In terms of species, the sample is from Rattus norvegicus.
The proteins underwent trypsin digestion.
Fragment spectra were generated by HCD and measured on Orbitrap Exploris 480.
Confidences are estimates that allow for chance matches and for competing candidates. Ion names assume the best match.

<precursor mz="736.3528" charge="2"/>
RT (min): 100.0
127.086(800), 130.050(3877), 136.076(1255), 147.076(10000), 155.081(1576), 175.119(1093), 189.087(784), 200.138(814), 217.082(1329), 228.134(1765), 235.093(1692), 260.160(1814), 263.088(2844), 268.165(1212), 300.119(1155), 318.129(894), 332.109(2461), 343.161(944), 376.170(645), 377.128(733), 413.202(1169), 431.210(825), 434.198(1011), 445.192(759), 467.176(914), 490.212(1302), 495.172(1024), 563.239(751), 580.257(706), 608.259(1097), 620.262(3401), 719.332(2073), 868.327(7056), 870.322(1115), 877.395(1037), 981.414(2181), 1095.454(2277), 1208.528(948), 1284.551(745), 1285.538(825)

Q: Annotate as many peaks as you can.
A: y1 147.076, y1-NH3 130.050, b3 332.109, y2 260.160, b2 217.082, immonium Y 136.076, internal SET-H2O 300.119, b5 608.259, b8-H2O 877.395, b4 495.172, a4 467.176, internal SET 318.129, internal ISET 431.210, a2 189.087, a5 580.257

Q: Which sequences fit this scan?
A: SEDYLSSISETIQ 0.90
Apparently also in the isolation window: LC(mmts)LNIC(mmts)VGESGDR [z=2] - y1 175.119, b2 263.088, b3 376.170, y4 434.198, b4 490.212, y5 563.239, y6 620.262, y7 719.332, y8 868.327, y9 981.414, y10 1095.454